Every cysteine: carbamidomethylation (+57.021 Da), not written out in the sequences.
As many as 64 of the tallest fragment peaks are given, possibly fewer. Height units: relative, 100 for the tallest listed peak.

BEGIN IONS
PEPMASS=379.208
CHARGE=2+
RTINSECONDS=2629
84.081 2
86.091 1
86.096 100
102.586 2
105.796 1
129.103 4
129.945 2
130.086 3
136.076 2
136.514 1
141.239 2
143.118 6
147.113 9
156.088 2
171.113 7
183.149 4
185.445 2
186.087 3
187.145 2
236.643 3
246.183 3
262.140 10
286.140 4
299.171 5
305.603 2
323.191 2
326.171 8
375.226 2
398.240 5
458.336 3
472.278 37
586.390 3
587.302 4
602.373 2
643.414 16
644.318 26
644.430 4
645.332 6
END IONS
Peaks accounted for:
147.113,y1 +K
262.140,y2 +D
375.226,y3 +L
472.278,y4 +P
236.643,y4(2+)
587.302,y5 +D
171.113,b2 +LG
286.140,b3 +D
129.103,y1-H2O
130.086,y1-NH3
143.118,a2
326.171,internal-DPL
84.081,Imm-K-NH3
86.096,Imm-L/I
Interpretation: LGDPLDK 0.99
Molecular formula: C33H56N8O12; Calculated mass: 756.4018 Da; Bond coverage: 5 of 6; Organism: Hypsibius exemplaris; Precursor neutral mass: 756.401 Da; Residues whose order the peaks leave open: L1-G2

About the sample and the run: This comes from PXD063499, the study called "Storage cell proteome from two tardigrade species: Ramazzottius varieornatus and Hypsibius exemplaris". The study's record names Ramazzottius varieornatus and Hypsibius exemplaris. Recorded for this sample: material: storage cells; treatment: starved 48 h. The digestion used trypsin. MS/MS on Orbitrap Exploris 480, fragmentation by HCD.